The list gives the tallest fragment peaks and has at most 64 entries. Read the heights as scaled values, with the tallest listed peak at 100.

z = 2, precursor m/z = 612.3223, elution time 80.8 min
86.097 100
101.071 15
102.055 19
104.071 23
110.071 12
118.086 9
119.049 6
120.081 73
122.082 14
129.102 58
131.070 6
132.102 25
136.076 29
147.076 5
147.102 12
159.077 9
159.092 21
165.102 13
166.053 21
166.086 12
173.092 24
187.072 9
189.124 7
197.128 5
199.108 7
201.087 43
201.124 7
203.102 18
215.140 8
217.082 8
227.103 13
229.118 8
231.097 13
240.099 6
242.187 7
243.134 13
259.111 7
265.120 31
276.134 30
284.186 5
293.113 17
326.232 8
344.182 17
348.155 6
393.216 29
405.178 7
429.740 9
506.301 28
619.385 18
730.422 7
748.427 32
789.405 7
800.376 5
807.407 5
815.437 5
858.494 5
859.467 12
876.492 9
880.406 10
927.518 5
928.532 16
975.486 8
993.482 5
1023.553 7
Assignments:
| m/z | ion |
|---|---|
| 166.053 | y1 |
| 265.120 | y2 |
| 393.216 | y3 |
| 506.301 | y4 |
| 619.385 | y5 |
| 748.427 | y6 |
| 876.492 | y7 |
| 1023.553 | y8 |
| 201.087 | b2 |
| 348.155 | b3 |
| 201.124 | y2-CH4SO |
| 730.422 | y6-H2O |
| 859.467 | y7-NH3 |
| 429.740 | y7-H2O^2 |
| 173.092 | a2 |
| 215.140 | internal EL-CO |
| 242.187 | internal LK |
| 243.134 | internal EL |
| 276.134 | internal FQ |
| 405.178 | internal EFQ |
| 86.097 | Imm-L/I |
| 101.071 | Imm-Q |
| 102.055 | Imm-E |
| 120.081 | Imm-F |
Proposed peptide: AEFQELLKVM[Oxidation]
Assignment confidence: firm
Formula: C55H90N12O17S | Protein match: Protein MIX23 (MIX23, Q4VC31) | Stretches of unproven order: A1-E2

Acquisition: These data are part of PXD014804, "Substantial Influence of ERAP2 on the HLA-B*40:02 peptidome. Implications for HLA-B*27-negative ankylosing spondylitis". Origin (species): Homo sapiens. Recorded for this sample: strain: HMy2.C1R transfected with HLA-B*40:02; material: B lymphoblastoid cells; extract: HLA class I-bound peptides (W6/32 immunoaffinity, acid elution). Enzyme field: none; sample not digested. The peptide ions were fragmented by HCD; the mass spectrometer was Q Exactive.